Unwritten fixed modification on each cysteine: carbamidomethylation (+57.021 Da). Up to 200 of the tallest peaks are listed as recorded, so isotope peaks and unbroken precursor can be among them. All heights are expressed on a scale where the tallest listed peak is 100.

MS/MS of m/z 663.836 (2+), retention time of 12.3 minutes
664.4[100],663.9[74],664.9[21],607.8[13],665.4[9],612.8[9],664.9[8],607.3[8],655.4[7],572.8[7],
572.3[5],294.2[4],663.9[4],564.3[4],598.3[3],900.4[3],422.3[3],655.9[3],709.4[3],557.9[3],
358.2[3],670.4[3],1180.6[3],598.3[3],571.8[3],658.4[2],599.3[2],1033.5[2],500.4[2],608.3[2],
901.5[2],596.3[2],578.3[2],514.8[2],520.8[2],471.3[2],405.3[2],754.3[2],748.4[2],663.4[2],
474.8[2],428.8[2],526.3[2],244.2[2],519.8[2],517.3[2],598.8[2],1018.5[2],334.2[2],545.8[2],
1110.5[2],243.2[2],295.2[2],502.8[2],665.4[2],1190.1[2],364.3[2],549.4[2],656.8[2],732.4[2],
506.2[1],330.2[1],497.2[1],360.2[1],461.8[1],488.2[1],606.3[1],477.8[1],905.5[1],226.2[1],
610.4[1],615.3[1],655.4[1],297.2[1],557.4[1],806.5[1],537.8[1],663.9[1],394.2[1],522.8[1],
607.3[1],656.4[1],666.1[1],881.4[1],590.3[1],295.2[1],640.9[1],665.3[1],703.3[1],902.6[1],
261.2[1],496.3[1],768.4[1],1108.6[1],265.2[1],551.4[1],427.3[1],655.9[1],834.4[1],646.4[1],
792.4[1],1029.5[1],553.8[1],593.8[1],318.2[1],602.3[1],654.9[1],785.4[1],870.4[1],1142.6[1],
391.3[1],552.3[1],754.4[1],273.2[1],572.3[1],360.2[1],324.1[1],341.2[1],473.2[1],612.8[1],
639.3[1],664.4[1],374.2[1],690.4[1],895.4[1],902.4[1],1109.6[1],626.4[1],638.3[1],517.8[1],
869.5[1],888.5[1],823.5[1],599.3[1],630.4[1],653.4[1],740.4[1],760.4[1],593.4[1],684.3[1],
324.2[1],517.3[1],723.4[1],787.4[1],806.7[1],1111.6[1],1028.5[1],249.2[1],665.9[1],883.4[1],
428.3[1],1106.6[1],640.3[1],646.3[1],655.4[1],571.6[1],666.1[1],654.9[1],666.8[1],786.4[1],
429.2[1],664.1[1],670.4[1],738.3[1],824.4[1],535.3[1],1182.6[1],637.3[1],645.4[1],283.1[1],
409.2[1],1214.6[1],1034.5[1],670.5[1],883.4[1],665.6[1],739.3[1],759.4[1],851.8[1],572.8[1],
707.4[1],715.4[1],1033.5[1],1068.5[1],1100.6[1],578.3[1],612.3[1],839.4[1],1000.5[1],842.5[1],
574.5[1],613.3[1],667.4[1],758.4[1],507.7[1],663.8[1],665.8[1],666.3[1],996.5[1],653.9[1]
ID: LANKDDTFQFK (99%)
PTMs: none
Explained intensity: 9%
Backbone bonds with an ion: 10 of 10
Stretches of unproven order: none
Identified fragments: 294.2: y2 | 405.3: y3-17 | 409.2: b4-18 | 422.3: y3 | 427.3: b4 | 551.4: y4-18 | 607.3: y10^2 | 639.3: b6-18 | 653.4: y5-17 | 654.9: p-18^2 | 670.4: y5 | 740.4: b7-18 | 758.4: b7 | 768.4: y6-17 | 785.4: y6 | 786.4: y6 iso1 | 883.4: y7-17 | 888.5: b8-17 | 900.4: y7 | 901.5: y7 iso1 | 905.5: b8 | 1028.5: y8 | 1033.5: b9 | 1034.5: b9 iso1 | 1142.6: y9 | 1180.6: b10

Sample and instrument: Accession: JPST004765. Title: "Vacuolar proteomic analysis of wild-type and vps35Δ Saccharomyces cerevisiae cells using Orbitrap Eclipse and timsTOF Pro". The biological material was derived from Saccharomyces cerevisiae. Sample details: strain: BY4741; material: isolated vacuoles; genotype: vps35 deletion; time: stationary phase. Peptides were produced with trypsin as the protease. Expect fragment mass errors of up to 0.5 m/z.